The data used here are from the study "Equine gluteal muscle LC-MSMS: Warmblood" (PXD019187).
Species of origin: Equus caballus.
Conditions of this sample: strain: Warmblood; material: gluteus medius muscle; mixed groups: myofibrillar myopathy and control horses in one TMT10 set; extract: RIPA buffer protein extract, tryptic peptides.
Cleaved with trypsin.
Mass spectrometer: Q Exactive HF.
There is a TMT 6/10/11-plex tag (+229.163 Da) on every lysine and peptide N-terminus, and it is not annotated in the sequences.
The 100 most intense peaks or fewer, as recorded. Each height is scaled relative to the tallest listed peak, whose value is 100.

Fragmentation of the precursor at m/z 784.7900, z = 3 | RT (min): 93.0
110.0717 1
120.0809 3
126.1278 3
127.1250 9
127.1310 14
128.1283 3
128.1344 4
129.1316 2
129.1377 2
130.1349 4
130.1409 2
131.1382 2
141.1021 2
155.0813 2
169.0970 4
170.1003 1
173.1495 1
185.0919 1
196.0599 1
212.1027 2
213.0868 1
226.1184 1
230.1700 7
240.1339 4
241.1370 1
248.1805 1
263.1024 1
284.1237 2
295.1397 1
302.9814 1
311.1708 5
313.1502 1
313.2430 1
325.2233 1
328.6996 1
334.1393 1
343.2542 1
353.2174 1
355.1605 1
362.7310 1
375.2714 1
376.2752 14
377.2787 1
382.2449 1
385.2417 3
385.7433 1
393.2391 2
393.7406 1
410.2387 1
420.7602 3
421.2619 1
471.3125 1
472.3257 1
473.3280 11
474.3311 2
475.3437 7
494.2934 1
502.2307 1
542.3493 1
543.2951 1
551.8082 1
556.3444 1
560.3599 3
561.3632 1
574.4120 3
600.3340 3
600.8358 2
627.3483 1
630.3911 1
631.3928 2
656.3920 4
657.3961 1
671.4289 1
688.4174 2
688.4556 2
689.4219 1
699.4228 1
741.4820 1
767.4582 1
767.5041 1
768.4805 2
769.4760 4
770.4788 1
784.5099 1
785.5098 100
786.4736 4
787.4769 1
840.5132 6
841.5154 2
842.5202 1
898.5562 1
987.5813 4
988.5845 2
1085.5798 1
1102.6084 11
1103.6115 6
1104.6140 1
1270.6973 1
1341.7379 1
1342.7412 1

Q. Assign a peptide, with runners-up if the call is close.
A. LQANLAFDPAALLPGASPK [99%]

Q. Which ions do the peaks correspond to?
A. 376.2752 (y(1)), 473.3280 (y(2)), 560.3599 (y(3)), 631.3928 (y(4)), 688.4174 (y(5)), 393.2391 (y(6)++), 898.5562 (y(7)), 343.2542 (b(1)), 471.3125 (b(2)), 542.3493 (b(3)), 656.3920 (b(4)), 769.4760 (b(5)), 840.5132 (b(6)), 987.5813 (b(7)), 1102.6084 (b(8)), 1270.6973 (b(10)), 1341.7379 (b(11)), 767.4582 (y(6)-H2O), 1085.5798 (b(8)-NH3), 741.4820 (a(5)), 141.1021 (int(PA-CO)), 155.0813 (int(PG)), 169.0970 (int(PA)), 185.0919 (int(SP)), 213.0868 (int(DP)), 226.1184 (int(PGA)), 240.1339 (int(PAA)), 263.1024 (int(FD)), 284.1237 (int(DPA)), 313.1502 (int(PGAS)), 334.1393 (int(AFD)), 353.2174 (int(PAAL)), 355.1605 (int(DPAA)), 120.0809 (immonium F), 230.1700 (intact tag), 126.1278 (reporter ion), 127.1250 (reporter ion), 127.1310 (reporter ion), 128.1283 (reporter ion), 128.1344 (reporter ion), 129.1316 (reporter ion), 129.1377 (reporter ion), 130.1349 (reporter ion), 130.1409 (reporter ion), 131.1382 (reporter ion), 170.1003 (int(PA) 13C), 241.1370 (int(PAA) 13C), 377.2787 (y(1) 13C), 393.7406 (y(6)++ 13C), 474.3311 (y(2) 13C), 561.3632 (y(3) 13C), 657.3961 (b(4) 13C), 689.4219 (y(5) 13C), 770.4788 (b(5) 13C), 841.5154 (b(6) 13C), 842.5202 (b(6) 13C2), 988.5845 (b(7) 13C), 1103.6115 (b(8) 13C), 1104.6140 (b(8) 13C2), 1342.7412 (b(11) 13C)

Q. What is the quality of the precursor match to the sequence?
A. The deviation from the calculated m/z of 784.7946 is -5.8 ppm.